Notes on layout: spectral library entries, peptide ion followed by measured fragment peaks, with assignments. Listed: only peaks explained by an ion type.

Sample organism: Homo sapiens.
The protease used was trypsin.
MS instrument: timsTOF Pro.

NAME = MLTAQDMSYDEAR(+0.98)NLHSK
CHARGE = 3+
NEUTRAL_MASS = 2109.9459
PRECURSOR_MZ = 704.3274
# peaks
[245.131, 1600] b2
[328.172, 3581] b3-18
[371.208, 5522] y3
[416.180, 4760] int. TAQD
[452.223, 1400] int. NLHS
[484.286, 3554] y4
[598.331, 9999] y5
[608.779, 1638] y10-17^2
[652.303, 3169] y11-17^2
[660.302, 1477] b6
[660.817, 2883] y11^2
[755.412, 4599] y6
[783.848, 2413] y13^2
[826.449, 4174] y7
[839.366, 2690] y14-17^2
[883.398, 1968] y15^2
[933.915, 5175] y16^2
[955.502, 1774] y8
[1053.508, 1728] y9-17
[1070.519, 3728] y9
[1320.623, 2361] y11
Assignment confidence: 0.90